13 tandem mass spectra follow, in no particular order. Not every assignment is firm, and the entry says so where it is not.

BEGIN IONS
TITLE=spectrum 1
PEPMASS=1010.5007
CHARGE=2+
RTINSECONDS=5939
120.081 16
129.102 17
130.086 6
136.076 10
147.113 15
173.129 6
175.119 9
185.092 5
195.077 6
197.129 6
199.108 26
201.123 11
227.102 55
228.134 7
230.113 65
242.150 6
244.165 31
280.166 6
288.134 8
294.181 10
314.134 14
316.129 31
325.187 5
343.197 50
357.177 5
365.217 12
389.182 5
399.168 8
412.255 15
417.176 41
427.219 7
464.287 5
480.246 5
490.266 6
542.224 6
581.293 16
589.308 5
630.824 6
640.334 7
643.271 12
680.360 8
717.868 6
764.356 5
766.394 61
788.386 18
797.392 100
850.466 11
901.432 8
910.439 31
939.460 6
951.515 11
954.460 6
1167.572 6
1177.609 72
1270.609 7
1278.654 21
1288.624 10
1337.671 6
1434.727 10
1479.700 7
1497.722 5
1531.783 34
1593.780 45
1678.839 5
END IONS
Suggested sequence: LSPEPW[Dioxidation]TPETGLVTDAFK (fairly high, 90%)
Modifications: dioxidation on W6
Bond coverage: 12 of 17
Fragment matches: {"y1": 147.113, "y2": 294.181, "y3": 365.217, "y4": 480.246, "y5": 581.293, "y6": 680.360, "y8": 850.466, "y9": 951.515, "y11": 1177.609, "y11++": 589.308, "y12": 1278.654, "y14": 1593.780, "y14++": 797.392, "y16++": 910.439, "b2": 201.123, "b4": 427.219, "y1-H2O": 129.102, "y1-NH3": 130.086, "y12-H2O++": 630.824, "y13-NH3": 1479.700, "y14-H2O++": 788.386, "y16-H2O++": 901.432, "b3-H2O": 280.166, "a2": 173.129, "internal-SP": 185.092, "internal-TP": 199.108, "internal-PE": 227.102, "internal-PW[Dioxidation]-CO": 288.134, "internal-SPE": 314.134, "internal-PW[Dioxidation]": 316.129, "internal-PW[Dioxidation]T-H2O": 399.168, "internal-PW[Dioxidation]T": 417.176, "internal-PEPW[Dioxidation]": 542.224, "internal-PEPW[Dioxidation]T": 643.271, "immonium F": 120.081}

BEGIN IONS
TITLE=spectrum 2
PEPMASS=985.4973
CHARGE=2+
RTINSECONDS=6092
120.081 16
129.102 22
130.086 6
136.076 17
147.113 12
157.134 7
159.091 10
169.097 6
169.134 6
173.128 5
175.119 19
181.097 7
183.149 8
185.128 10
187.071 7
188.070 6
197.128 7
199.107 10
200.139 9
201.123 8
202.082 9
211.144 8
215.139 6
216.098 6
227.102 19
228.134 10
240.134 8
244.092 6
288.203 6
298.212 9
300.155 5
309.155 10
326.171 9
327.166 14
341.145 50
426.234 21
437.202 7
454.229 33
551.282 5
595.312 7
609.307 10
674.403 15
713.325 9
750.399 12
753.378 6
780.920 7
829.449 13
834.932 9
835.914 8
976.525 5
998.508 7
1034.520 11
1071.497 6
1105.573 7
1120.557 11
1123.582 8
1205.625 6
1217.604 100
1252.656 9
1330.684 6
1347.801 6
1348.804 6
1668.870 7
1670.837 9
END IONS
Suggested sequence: DAIPENLPPLTADFAE[Methyl]DK (very low, 20%) or DAIPENLPPLTADFAED[Methyl]K (very low, 10%) or DAIPENLPPLTAD[Methyl]FAEDK (very low, 10%) or none of these (low, 60%)
These differ only in where the modification sits.
Fragment matches (first sequence): {"y1": 147.113, "y10": 1120.557, "y11": 1217.604, "y11++": 609.307, "y12": 1330.684, "y15": 1670.837, "y15++": 835.914, "b2": 187.071, "b3": 300.155, "b7": 753.378, "y1-H2O": 129.102, "y1-NH3": 130.086, "internal-PEN": 341.145, "internal-IPEN": 454.229, "internal-PENLP": 551.282, "internal-PPLTAD": 595.312, "immonium F": 120.081}

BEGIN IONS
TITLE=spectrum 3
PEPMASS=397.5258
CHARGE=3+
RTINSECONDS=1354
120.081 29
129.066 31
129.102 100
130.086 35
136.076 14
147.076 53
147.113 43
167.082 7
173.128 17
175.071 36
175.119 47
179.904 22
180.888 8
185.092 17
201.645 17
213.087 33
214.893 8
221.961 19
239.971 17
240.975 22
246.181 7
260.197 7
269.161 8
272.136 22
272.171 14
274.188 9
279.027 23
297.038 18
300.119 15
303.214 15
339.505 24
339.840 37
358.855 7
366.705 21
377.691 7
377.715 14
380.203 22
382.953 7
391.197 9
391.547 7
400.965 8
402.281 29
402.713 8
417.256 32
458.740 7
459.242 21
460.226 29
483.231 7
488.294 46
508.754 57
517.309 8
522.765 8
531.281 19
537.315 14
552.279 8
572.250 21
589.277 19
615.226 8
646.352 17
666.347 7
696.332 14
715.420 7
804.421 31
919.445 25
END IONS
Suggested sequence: SSPDSAEDVRK (high, 99%)
Modifications: none
Bond coverage: 8 of 10
Fragment matches: {"y1": 147.113, "y2": 303.214, "y3": 402.281, "y3++": 201.645, "y4": 517.309, "y5": 646.352, "y7": 804.421, "y7++": 402.713, "y8": 919.445, "y8++": 460.226, "y9++": 508.754, "y9+++": 339.505, "b2": 175.071, "y1-H2O": 129.102, "y1-NH3": 130.086, "a2": 147.076, "internal-SPD": 300.119, "internal-PDSAED": 615.226}

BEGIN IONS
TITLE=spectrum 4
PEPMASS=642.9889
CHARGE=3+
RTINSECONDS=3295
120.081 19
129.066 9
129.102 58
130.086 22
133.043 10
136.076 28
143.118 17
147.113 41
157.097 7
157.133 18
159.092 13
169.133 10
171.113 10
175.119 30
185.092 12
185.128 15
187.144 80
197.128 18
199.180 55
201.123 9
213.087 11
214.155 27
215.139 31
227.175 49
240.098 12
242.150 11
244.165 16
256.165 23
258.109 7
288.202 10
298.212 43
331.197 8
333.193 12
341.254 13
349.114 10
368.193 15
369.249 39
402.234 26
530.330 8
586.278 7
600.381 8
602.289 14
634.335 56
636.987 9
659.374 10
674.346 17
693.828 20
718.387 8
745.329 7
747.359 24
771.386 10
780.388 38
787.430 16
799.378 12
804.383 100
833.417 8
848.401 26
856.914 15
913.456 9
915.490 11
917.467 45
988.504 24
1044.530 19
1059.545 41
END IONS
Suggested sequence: TLH[Oxidation]PDLGTDKDKEQWK (fairly high, 90%)
Modifications: oxidation on H3
Bond coverage: 8 of 15
Source protein: L-lactate dehydrogenase A chain (LDHA, P00338)
Fragment matches: {"y1": 147.113, "y2": 333.193, "y5": 718.387, "y6": 833.417, "y11++": 674.346, "y13++": 780.388, "y14++": 856.914, "y15++": 913.456, "b2": 215.139, "b3": 368.193, "y1-H2O": 129.102, "y1-NH3": 130.086, "y13-H2O++": 771.386, "y14-NH3++": 848.401, "b2-H2O": 197.128, "a2": 187.144, "precursor-H2O+++": 636.987, "immonium W": 159.092}

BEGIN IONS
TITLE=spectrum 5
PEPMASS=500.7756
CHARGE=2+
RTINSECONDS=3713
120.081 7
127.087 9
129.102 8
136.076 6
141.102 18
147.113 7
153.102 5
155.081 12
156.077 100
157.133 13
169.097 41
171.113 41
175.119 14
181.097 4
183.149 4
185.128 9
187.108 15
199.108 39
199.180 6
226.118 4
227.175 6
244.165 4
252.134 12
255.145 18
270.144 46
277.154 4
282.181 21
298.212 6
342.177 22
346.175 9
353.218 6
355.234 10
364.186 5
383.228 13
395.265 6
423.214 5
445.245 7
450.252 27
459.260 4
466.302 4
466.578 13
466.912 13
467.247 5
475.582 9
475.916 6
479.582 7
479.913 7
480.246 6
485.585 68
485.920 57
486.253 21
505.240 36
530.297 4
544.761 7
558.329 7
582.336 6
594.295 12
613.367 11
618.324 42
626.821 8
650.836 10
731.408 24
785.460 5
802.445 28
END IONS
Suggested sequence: TPAIIYSVH (high, 99%)
Modifications: none
Bond coverage: 8 of 8
Source protein: Sigma intracellular receptor 2 (TMEM97, Q5BJF2)
Fragment matches: {"y1": 156.077, "y2": 255.145, "y3": 342.177, "y4": 505.240, "y5": 618.324, "y6": 731.408, "y7": 802.445, "y8++": 450.252, "b2": 199.108, "b3": 270.144, "b4": 383.228, "b2-H2O": 181.097, "b3-H2O": 252.134, "a2": 171.113, "a4": 355.234, "internal-PA-CO": 141.102, "internal-AI-CO": 157.133, "internal-PA": 169.097, "internal-AI": 185.128, "internal-SV": 187.108, "internal-II-CO": 199.180, "internal-II": 227.175, "internal-IY": 277.154, "internal-PAI": 282.181, "internal-AII": 298.212, "internal-IYS-H2O": 346.175, "internal-IYS": 364.186, "internal-PAII": 395.265, "internal-PAIIY": 558.329, "immonium Y": 136.076}

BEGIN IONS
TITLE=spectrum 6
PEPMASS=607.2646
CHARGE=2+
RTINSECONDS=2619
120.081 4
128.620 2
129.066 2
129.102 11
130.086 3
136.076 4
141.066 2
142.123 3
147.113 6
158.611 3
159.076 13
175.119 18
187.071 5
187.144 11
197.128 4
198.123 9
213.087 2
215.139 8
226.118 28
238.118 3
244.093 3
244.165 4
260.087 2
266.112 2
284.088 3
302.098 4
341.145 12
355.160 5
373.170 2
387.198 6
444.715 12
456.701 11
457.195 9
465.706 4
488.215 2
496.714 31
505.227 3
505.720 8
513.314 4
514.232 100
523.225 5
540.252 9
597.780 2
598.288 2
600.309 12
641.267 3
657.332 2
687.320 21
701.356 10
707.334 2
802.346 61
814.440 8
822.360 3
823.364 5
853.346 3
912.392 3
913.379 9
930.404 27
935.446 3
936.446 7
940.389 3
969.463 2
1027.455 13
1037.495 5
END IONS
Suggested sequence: DAPQDFH[Oxidation]PDR (medium, 75%) or none of these (very low, 25%)
Fragment matches: {"y1": 175.119, "y3": 387.198, "y4": 540.252, "y5": 687.320, "y6": 802.346, "y7": 930.404, "y7++": 465.706, "y8": 1027.455, "y8++": 514.232, "b2": 187.071, "y4-NH3": 523.225, "y7-H2O": 912.392, "y7-NH3": 913.379, "y7-H2O++": 456.701, "y7-NH3++": 457.195, "y8-H2O++": 505.227, "y8-NH3++": 505.720, "b3-H2O": 266.112, "a2": 159.076, "internal-PQ-CO": 198.123, "internal-PD": 213.087, "internal-PQ": 226.118, "internal-QD": 244.093, "internal-PQD": 341.145, "internal-PQDF": 488.215, "internal-PQDFH[Oxidation]": 641.267, "immonium F": 120.081}

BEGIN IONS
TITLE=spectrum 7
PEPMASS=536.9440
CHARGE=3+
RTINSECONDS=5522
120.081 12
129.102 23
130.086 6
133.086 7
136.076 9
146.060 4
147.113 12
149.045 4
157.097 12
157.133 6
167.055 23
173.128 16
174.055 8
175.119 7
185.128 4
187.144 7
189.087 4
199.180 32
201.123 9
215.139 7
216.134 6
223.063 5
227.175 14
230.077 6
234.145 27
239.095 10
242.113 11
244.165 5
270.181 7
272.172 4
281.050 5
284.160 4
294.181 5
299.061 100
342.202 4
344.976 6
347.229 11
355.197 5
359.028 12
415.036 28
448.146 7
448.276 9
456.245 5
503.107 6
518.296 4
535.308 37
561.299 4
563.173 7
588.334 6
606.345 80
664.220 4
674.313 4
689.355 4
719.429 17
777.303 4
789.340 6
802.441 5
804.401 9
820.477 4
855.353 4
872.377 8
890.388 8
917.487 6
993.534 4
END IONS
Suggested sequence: LLDNW[Dioxidation]DTLASTLSK (fairly high, 90%)
Modifications: dioxidation on W5
Bond coverage: 12 of 13
Source protein: Apolipoprotein A-I (APOA1, P15497)
Fragment matches: {"y1": 147.113, "y2": 234.145, "y3": 347.229, "y4": 448.276, "y5": 535.308, "y6": 606.345, "y7": 719.429, "y8": 820.477, "b2": 227.175, "b3": 342.202, "b4": 456.245, "b5": 674.313, "b6": 789.340, "b7": 890.388, "y1-H2O": 129.102, "y1-NH3": 130.086, "y2-H2O": 216.134, "y6-H2O": 588.334, "y9-H2O": 917.487, "b7-H2O": 872.377, "a2": 199.180, "internal-LA-CO": 157.133, "internal-LS-CO": 173.128, "internal-LA": 185.128, "internal-TL-CO": 187.144, "internal-ST": 189.087, "internal-LS": 201.123, "internal-TL": 215.139, "internal-DN": 230.077, "internal-DNW[Dioxidation]": 448.146, "internal-DNW[Dioxidation]D": 563.173}

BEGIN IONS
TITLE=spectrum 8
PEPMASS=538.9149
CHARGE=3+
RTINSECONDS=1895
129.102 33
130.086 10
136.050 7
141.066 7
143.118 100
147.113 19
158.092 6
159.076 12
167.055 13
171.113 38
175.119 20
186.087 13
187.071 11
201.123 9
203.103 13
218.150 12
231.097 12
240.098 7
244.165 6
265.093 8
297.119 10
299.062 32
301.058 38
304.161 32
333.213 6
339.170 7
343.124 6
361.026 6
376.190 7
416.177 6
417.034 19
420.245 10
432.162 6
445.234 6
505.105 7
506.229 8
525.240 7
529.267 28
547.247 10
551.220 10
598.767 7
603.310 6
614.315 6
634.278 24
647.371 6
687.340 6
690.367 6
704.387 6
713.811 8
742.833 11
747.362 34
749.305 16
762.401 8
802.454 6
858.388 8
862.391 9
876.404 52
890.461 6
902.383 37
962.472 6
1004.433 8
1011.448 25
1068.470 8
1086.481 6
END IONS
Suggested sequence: AVTEQGH[Oxidation]ELSNEER (medium, 75%) or none of these (very low, 25%)
Fragment matches: {"y1": 175.119, "y2": 304.161, "y4": 547.247, "y5": 634.278, "y6": 747.362, "y7": 876.404, "y9": 1086.481, "b2": 171.113, "b5": 529.267, "y1-NH3": 158.092, "y3-NH3": 416.177, "y7-H2O": 858.388, "y8-H2O": 1011.448, "y8-H2O++": 506.229, "y9-H2O": 1068.470, "y10-H2O++": 598.767, "y12-H2O++": 713.811, "a2": 143.118, "a3": 244.165, "internal-QG": 186.087, "internal-VT": 201.123, "internal-TE-CO": 203.103, "internal-TE": 231.097}

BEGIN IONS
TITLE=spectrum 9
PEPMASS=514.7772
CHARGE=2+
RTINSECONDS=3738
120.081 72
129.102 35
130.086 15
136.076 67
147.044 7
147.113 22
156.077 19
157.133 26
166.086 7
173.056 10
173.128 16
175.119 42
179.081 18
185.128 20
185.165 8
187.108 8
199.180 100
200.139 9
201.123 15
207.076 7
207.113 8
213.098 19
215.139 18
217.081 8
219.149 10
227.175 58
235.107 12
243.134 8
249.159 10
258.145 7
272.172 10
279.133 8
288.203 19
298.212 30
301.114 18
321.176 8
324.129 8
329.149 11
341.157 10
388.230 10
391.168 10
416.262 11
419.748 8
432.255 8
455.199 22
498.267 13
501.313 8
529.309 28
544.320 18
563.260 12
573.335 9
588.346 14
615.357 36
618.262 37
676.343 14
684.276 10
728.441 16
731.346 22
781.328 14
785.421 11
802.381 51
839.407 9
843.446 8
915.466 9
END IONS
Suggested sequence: [Carbamyl]-EQLAQAVAR (low, 40%) or none of these (low, 60%)
Fragment matches: {"y1": 175.119, "y4": 416.262, "y5": 544.320, "y6": 615.357, "y7": 728.441, "b1": 173.056, "b2": 301.114}

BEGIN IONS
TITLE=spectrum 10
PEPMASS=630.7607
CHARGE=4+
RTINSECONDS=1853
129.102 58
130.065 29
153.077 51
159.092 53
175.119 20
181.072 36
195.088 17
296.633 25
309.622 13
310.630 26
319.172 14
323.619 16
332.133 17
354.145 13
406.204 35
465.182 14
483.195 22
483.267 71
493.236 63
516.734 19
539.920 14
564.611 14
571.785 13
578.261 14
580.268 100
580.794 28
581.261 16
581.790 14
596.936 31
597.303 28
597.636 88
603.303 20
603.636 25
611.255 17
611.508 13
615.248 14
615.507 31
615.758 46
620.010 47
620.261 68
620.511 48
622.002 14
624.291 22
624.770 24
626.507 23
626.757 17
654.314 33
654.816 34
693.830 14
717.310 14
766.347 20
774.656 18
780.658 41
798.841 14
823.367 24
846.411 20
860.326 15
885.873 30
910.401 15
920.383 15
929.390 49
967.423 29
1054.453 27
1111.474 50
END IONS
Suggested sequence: [Carbamyl]-HGSGSGHSSSYGQHGSGSGWSSSSGR (very low, 30%) or none of these (medium, 70%)
Fragment matches: {"y1": 175.119, "y3": 319.172, "y4": 406.204, "y5": 493.236, "y6": 580.268, "y7": 766.347, "y8": 823.367, "y9": 910.401, "y10": 967.423, "y11": 1054.453, "y12": 1111.474, "y13++": 624.770, "y15++": 717.310, "y16++": 798.841, "y18++": 885.873, "y19++": 929.390, "y25+++": 780.658, "b1": 181.072, "b7++": 332.133, "y19-H2O++": 920.383, "a1": 153.077, "precursor-NH3++++": 626.507, "internal-GH": 195.088, "immonium W": 159.092, "precursor-NH3++++ iso1": 626.757}

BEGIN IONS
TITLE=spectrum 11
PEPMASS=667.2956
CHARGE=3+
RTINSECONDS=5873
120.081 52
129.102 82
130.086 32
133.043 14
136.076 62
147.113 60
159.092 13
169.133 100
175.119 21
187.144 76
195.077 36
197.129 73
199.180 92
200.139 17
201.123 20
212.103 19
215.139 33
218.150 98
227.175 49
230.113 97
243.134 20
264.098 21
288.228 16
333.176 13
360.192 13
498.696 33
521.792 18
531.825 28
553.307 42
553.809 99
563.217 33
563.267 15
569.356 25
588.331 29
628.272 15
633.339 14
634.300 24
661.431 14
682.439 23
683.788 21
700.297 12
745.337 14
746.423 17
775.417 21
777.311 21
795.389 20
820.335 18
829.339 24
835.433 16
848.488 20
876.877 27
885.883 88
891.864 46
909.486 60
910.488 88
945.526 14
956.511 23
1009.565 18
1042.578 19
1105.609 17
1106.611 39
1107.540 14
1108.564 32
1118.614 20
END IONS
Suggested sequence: TQLEELEDELQATEDAK plus a potassium ion in place of a proton (+37.956 Da), site not determined (fairly high, 90%)
Fragment matches: {"y1": 147.113, "y2": 218.150, "y3": 333.176, "y5": 563.267, "y6": 634.300, "y12++": 700.297, "y14++": 829.339, "y15++": 885.883, "b2": 230.113, "y1-H2O": 129.102, "y1-NH3": 130.086, "y2-H2O": 200.139, "y2-NH3": 201.123, "y7-NH3": 745.337, "y14-H2O++": 820.335, "y15-H2O++": 876.877, "b2-H2O": 212.103}

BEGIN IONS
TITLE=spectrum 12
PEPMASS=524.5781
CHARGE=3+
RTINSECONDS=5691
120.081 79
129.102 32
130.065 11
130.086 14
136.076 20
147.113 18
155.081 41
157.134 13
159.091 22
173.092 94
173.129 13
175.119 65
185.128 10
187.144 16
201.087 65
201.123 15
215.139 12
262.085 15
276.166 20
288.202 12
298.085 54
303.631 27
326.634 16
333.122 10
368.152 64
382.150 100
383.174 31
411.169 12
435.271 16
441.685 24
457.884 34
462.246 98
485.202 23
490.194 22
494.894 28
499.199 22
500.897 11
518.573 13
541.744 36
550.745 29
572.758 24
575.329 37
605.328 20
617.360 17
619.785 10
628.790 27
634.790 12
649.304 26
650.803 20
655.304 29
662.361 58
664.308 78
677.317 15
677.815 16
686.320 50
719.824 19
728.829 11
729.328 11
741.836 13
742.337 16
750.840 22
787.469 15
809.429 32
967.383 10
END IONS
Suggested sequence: AEAGVPAEFSIWTR with a potassium ion in place of a proton (+37.956 Da); the site is not settled (fairly high, 90%)
Source protein: Filamin-A (FLNA, P21333)
Fragment matches: {"y1": 175.119, "y2": 276.166, "y3": 462.246, "y4": 575.329, "y5": 662.361, "y6": 809.429, "y9++": 572.758, "y11++": 650.803, "y12++": 686.320, "y12+++": 457.884, "y13++": 750.840, "y13+++": 500.897, "b2": 201.087, "y12-H2O++": 677.317, "y12-NH3++": 677.815, "y13-H2O++": 741.836, "y13-NH3++": 742.337, "a2": 173.092, "precursor-H2O+++": 518.573, "internal-SI-CO": 173.129, "internal-SI": 201.123, "immonium F": 120.081, "immonium W": 159.091}

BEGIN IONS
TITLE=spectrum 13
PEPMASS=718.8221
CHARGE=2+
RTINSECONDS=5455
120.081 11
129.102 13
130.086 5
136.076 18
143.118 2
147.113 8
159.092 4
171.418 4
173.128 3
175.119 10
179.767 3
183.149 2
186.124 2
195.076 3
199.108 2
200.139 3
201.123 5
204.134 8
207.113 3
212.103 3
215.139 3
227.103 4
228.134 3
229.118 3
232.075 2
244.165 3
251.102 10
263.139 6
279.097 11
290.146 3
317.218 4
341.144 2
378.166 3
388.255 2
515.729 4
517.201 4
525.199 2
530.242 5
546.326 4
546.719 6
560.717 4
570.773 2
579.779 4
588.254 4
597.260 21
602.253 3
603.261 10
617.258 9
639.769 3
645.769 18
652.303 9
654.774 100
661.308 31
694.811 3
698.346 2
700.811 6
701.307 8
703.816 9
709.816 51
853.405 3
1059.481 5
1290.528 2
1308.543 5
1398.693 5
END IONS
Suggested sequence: DYVAQFEASALGK with a calcium ion in place of two protons (+37.947 Da); the site is not settled (fairly high, 90%)
Source protein: Apolipoprotein A-I (APOA1, P15497)
Fragment matches: {"y1": 147.113, "y2": 204.134, "y3": 317.218, "y4": 388.255, "y6": 546.326, "y10": 1059.481, "y10++": 530.242, "y11++": 579.779, "y12++": 661.308, "b2": 279.097, "b3": 378.166, "b12": 1290.528, "y1-H2O": 129.102, "y1-NH3": 130.086, "y2-H2O": 186.124, "y11-H2O++": 570.773, "y12-H2O++": 652.303, "a2": 251.102, "precursor-H2O++": 709.816, "immonium F": 120.081, "immonium Y": 136.076}

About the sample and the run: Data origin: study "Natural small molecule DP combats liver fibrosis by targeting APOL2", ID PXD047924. The sample derives from Homo sapiens. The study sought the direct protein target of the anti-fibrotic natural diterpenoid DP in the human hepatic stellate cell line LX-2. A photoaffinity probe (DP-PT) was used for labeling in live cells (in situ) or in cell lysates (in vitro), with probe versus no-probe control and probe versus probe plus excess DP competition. Recorded for this sample: strain: LX-2; material: hepatic stellate cell lysate (in vitro labeling); comparison: 10 µM DP-PT probe versus 10 µM DP-PT probe plus 50 µM DP. Digestion of the proteins employed trypsin. How were the spectra acquired? On Q Exactive, using HCD.